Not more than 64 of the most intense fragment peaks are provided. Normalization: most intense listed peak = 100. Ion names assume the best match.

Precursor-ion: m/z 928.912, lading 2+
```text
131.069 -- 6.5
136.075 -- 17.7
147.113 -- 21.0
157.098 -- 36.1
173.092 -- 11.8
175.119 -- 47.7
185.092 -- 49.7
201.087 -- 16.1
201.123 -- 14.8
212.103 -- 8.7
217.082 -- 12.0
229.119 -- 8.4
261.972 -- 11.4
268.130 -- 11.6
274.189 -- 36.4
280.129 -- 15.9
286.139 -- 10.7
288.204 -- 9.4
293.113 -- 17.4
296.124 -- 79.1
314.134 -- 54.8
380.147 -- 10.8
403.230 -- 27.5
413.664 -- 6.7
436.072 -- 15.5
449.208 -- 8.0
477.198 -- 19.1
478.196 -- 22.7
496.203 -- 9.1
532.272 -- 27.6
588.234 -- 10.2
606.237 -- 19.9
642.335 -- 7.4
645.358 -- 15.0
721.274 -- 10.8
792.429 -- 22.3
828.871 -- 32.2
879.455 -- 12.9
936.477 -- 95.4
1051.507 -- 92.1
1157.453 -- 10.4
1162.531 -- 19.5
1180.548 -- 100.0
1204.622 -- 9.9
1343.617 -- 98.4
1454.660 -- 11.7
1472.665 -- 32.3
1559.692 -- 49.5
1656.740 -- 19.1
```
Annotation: immonium Y (136.075), PS-CO internal (157.098), a2 (173.092), y1 (175.119), PS internal (185.092), b2 (201.087), EV-CO internal (201.123), SE internal (217.082), EV internal (229.119), y2 (274.189), b3-H2O (280.129), EY internal (293.113), PSE-H2O internal (296.124), PSE internal (314.134), SEY internal (380.147), y3 (403.230), PSEY internal (477.198), b5-H2O (496.203), y4 (532.272), PSEYE internal (606.237), y5 (645.358), y6 (792.429), y14^2 (828.871), y7 (879.455), y8 (936.477), y9 (1051.507), y10-H2O (1162.531), y10 (1180.548), y11 (1343.617), y12-H2O (1454.660), y12 (1472.665), y13 (1559.692), y14 (1656.740)
Putative peptide: EAPSEYEDGSFIEEVR, 99%
PTMs: none
Molecular formula: C80H117N19O32
Monoisotopic mass: 1855.8112 Da
Intensity explained: 86%
Bonds covered: 14 of 15
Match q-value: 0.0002
Stretches of unproven order: E1-A2

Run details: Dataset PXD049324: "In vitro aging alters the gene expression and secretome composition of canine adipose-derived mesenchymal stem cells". The sample originates from Canis lupus familiaris. 48 h serum-free DMEM conditioned medium; TCA/deoxycholate precipitation, DTT/IAA, trypsin digestion; EASY-nLC 1200 C18 2 h gradient; Q Exactive Plus DDA top-12. Recorded for this sample: strain: adipose-derived mesenchymal stem cells; material: secretome (conditioned culture medium); health: healthy donor; medium: serum-free DMEM low glucose, 48 h; extract: TCA/deoxycholate protein precipitation, trypsin digest. Enzyme: trypsin. Instrument used: Q Exactive Plus.